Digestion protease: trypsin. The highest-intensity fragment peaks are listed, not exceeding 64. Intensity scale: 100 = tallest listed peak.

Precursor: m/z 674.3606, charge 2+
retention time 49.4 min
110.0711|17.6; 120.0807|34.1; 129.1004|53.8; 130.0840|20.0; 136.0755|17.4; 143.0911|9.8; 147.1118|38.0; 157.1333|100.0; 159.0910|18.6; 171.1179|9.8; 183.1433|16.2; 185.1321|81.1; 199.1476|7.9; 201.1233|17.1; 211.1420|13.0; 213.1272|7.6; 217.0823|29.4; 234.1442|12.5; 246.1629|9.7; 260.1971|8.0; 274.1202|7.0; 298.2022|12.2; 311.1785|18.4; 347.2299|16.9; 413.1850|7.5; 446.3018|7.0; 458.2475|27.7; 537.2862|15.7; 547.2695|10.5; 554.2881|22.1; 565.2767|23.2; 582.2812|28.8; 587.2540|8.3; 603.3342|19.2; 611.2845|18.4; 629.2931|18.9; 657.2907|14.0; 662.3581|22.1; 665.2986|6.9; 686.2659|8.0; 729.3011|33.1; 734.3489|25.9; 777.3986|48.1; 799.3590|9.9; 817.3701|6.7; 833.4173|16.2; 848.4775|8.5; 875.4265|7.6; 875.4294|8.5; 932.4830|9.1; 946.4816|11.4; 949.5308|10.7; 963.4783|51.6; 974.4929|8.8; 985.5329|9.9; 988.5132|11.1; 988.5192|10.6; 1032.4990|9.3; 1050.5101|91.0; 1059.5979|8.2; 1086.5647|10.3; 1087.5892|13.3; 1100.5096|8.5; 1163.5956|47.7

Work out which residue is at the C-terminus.
K, lysine.

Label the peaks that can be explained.
ion	m/z
y1 +K	147.1118
y2 +S	234.1442
y3 +L	347.2299
y4 +V	446.3018
y7 +DES	777.3986
y8 +W	963.4783
y9 +S	1050.5101
y10 +L	1163.5956
b2 +AI	185.1321
y1-NH3	130.0840
y9-H2O	1032.4990
a2	157.1333
int(LS)	201.1233
int(ES)	217.0823
int(SW)	274.1202
imm(W)	159.0910

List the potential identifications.
AILSWDESVLSK
Match probability: 0.99

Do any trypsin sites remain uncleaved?
The peptide contains none.

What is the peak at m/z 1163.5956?
The annotation at m/z 1163.5956 is y10, which stands for the last 10 residues (LSWDESVLSK), charge 1+.